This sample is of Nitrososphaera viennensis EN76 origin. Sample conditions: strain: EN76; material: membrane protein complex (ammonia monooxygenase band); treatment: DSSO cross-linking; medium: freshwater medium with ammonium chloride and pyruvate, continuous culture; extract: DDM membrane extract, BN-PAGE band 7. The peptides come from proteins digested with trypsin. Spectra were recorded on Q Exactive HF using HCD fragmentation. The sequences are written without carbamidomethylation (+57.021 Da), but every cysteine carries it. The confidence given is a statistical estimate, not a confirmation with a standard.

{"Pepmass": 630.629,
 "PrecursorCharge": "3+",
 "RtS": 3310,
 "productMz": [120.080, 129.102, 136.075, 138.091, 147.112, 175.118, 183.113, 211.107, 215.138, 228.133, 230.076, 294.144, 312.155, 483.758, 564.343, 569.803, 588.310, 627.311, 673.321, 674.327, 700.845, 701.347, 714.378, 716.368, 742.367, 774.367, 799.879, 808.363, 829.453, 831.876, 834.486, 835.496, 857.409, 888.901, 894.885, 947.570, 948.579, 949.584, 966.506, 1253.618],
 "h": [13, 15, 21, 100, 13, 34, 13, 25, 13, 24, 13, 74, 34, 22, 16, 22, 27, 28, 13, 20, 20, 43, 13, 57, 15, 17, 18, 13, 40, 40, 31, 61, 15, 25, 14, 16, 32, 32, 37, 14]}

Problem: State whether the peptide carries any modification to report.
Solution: Yes, the peptide has oxidation on M4.

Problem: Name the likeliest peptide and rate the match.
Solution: INDM[Oxidation]FDTAHIQAEVNR (prob. 99%)

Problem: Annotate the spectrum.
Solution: 716.37: y6, 829.45: y7, 831.88: y14(2+), 966.51: y8, 175.12: y1, 627.31: y11(2+), 588.31: y5, 211.11: b2-17, 888.90: y15(2+), 228.13: b2, 483.76: y8(2+), 569.80: y10(2+), 700.85: y12(2+), 799.88: y14-64(2+), 774.37: y13(2+), 742.37: y13-64(2+), 1253.62: y11, 230.08: int. ND, 120.08: immonium F

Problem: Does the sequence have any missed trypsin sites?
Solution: There are none.

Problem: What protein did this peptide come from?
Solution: Putative DNA double-strand break repair Rad50 ATPase (NVIE_016790, A0A060HKE6), residues 359 to 374.

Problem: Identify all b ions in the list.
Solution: b2.